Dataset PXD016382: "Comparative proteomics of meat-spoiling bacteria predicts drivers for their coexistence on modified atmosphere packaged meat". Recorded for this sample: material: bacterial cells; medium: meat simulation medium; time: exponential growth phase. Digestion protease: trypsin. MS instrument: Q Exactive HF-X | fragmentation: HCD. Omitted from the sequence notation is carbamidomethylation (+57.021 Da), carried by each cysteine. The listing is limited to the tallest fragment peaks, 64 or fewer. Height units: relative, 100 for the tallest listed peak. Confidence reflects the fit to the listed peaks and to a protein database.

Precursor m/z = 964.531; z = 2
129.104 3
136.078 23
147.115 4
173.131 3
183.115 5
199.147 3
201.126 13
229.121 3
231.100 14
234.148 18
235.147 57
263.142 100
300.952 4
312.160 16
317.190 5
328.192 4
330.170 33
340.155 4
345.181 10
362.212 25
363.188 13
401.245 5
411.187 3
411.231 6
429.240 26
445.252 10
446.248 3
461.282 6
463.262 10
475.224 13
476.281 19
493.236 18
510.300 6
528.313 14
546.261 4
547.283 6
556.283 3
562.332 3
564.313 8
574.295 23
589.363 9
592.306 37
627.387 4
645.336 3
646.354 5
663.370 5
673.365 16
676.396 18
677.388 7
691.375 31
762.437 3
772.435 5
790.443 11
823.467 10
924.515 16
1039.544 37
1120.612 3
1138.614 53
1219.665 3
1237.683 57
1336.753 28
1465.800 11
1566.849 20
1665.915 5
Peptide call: VYVTEVVVDTFSLLESK (0.99)
Modified residues: none | Formula: C89H142N18O29 | From protein: Single-stranded DNA-binding protein (ssb, A0A2R8A455) | Precursor neutral mass: 1927.047 Da | Order taken from the database: V1-Y2
Peaks accounted for: 129.104: y1-H2O; 136.078: immonium Y; 147.115: y1; 173.131: int VT-CO; 183.115: int VT-H2O; 199.147: int VV; 201.126: int VT; 229.121: int EV; 231.100: int TE; 234.148: y2; 235.147: a2; 263.142: b2; 312.160: int VTE-H2O; 328.192: int EVV; 330.170: int VTE; 345.181: y3-H2O; 362.212: b3; 363.188: y3; 429.240: int VTEV; 445.252: b4-H2O; 461.282: int FSLL; 463.262: b4; 476.281: y4; 493.236: int YVTE; 564.313: a5; 574.295: b5-H2O; 589.363: y5; 592.306: b5; 673.365: b6-H2O; 676.396: y6; 691.375: b6; 772.435: b7-H2O; 790.443: b7; 823.467: y7; 924.515: y8; 1039.544: y9; 1120.612: y10-H2O; 1138.614: y10; 1219.665: y11-H2O; 1237.683: y11; 1336.753: y12; 1465.800: y13; 1566.849: y14; 1665.915: y15